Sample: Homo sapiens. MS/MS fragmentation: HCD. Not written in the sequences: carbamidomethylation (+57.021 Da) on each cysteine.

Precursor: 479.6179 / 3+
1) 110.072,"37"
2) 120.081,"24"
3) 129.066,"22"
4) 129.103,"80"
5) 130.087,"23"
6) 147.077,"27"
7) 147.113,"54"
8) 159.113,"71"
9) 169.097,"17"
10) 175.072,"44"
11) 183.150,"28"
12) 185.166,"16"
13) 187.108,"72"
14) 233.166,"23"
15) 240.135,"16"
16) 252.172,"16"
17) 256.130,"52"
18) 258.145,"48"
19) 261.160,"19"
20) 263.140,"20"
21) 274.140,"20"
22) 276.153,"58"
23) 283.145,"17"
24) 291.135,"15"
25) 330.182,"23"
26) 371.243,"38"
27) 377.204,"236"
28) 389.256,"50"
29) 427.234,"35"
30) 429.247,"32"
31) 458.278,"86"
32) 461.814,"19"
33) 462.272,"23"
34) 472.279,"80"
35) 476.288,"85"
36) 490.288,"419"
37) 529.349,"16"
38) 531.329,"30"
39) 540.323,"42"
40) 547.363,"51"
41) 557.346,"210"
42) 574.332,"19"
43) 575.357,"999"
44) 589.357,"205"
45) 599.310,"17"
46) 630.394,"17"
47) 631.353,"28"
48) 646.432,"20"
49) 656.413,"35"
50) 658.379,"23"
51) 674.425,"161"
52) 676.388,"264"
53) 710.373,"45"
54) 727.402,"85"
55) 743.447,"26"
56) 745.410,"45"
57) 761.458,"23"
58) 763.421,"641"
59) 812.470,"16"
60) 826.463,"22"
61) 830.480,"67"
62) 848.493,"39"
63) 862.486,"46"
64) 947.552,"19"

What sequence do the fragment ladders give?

The precursor at m/z 479.6179, charge 3+, has a neutral mass of 1435.832 Da.

y ions in order from the C-terminus, measured from water plus a proton (19.018):
y1 147.113: +128.095 = K
y2 276.153: +129.040 = E
y3 377.204: +101.051 = T
y4 490.288: +113.084 = L/I
y5 589.357: +99.069 = V
y6 676.388: +87.031 = S
y7 763.421: +87.033 = S
y8 862.486: +99.065 = V
What is left from the last y ion to MH+: 574.35 = unidentified residues

Starting from a proton (1.007), the b series reads from the N-terminus:
b? 389.256: +388.249 = unidentified residues
b? 476.288: +87.032 = S
b? 575.357: +99.069 = V
b? 674.425: +99.068 = V
b? 761.458: +87.033 = S
b? 848.493: +87.035 = S
b? 947.552: +99.059 = V

Partial sequence: <388.249>SVVSSVLTEK. Each L may be isoleucine.

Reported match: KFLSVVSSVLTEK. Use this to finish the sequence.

The gap of 388.249 is KFL, calculated 388.247.
Whole peptide: calculated 1435.829 Da, measured 1435.832.

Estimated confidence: 0.99
Peak labels: 575.357 b5 | 763.421 y7 | 490.288 y4 | 676.388 y6 | 377.204 y3 | 557.346 b5-H2O | 589.357 y5 | 674.425 b6 | 458.278 b4-H2O | 476.288 b4 | 472.279 y4-H2O | 129.103 y1-H2O | 187.108 SV internal | 159.113 SV-CO internal | 830.480 b8-H2O | 276.153 y2 | 147.113 y1 | 256.130 VSS-H2O internal | 547.363 a5 | 389.256 b3 | 258.145 y2-H2O | 862.486 y8 | 745.410 y7-H2O | 175.072 SS internal | 848.493 b8 | 371.243 b3-H2O | 656.413 b6-H2O | 147.077 SS-CO internal | 743.447 b7-H2O | 120.081 imm. F | 130.087 y1-NH3 | 761.458 b7 | 233.166 FL-CO internal | 330.182 y6-NH3++ | 658.379 y6-H2O | 646.432 a6 | 274.140 VSS internal | 261.160 FL internal | 947.552 b9 | 169.097 SV-H2O internal